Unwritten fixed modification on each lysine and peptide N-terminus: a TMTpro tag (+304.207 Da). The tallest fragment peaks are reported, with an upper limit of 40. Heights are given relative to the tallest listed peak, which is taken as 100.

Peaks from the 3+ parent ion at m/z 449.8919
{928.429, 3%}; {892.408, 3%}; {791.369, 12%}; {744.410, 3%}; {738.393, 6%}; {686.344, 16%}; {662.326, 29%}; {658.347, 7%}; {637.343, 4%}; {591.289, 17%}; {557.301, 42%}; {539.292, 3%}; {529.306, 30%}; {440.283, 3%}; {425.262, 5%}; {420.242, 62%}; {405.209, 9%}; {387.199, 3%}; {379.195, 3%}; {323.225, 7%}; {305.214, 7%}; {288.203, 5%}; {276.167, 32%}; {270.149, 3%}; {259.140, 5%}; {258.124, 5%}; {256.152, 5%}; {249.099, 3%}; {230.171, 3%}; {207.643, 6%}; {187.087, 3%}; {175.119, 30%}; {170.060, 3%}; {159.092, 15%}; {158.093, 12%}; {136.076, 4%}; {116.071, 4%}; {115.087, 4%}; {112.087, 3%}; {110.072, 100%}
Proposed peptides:
1) DHEAWETR	confident
Mods: only the fixed ones; Theoretical neutral mass: 1346.6540 Da; Precursor mass error: -0.1 ppm; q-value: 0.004; Protein match: Tubulin-specific chaperone D (TBCD, Q9BTW9); Order not shown by the fragments: none
Peak annotations: {"imm(H)": 110.072, "imm(R-NH3)": 112.087, "y1-NH3": 158.093, "imm(W)": 159.092, "y1": 175.119, "int AW": 258.124, "y2-NH3": 259.140, "b2-H2O(2+)": 270.149, "y2": 276.167, "intact tag": 305.214, "b4(2+)": 379.195, "y3-H2O": 387.199, "y3": 405.209, "b1": 420.242, "a2": 529.306, "b2-H2O": 539.292, "b2": 557.301, "y4": 591.289, "a3": 658.347, "y5": 662.326, "b3": 686.344, "y6": 791.369, "y7": 928.429}

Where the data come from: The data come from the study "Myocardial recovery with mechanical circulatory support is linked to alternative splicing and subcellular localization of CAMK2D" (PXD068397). organism=Homo sapiens. Enzyme used for proteolysis: trypsin. The instrument used was Q Exactive HF-X. The software merged each recognised isotope cluster into one peak at charge 1.